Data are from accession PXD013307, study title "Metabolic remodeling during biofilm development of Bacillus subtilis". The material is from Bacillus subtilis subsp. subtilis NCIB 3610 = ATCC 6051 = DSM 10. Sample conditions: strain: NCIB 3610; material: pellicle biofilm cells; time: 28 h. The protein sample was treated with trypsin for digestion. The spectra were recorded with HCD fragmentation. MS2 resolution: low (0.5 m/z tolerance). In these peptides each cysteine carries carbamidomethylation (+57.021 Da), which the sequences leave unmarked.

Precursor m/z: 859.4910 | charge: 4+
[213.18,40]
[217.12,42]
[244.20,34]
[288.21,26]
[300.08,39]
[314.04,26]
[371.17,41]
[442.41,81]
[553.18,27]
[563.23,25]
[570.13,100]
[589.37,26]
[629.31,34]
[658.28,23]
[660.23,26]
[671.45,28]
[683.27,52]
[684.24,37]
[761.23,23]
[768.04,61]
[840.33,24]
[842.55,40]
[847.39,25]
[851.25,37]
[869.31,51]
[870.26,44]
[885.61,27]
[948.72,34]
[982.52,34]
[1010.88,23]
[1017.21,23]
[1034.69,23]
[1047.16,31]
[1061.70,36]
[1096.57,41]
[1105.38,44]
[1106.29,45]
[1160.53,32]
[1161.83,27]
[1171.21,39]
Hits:
#1 VSTVEEVKALAELPSREGLLSMLLSVLQAPVR - 90%
Calculated monoisotopic mass: 3433.9218 Da | Bonds covered: 11 of 31 | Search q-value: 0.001 | Protein match: Large ribosomal subunit protein uL10 (rplJ, P42923) | Observed mass: 3433.935 Da | Order taken from the database: V1-T3, E5-G18, M22-L23, S25-V26, P30-R32
Matched peaks: 288.21 (b3), 371.17 (y3), 442.41 (y4), 553.18 (y5-17), 570.13 (y5), 683.27 (y6), 869.31 (y8), 948.72 (b18^2+), 982.52 (y9), 1017.21 (y28^3+), 1061.70 (b20^2+), 1105.38 (b21^2+)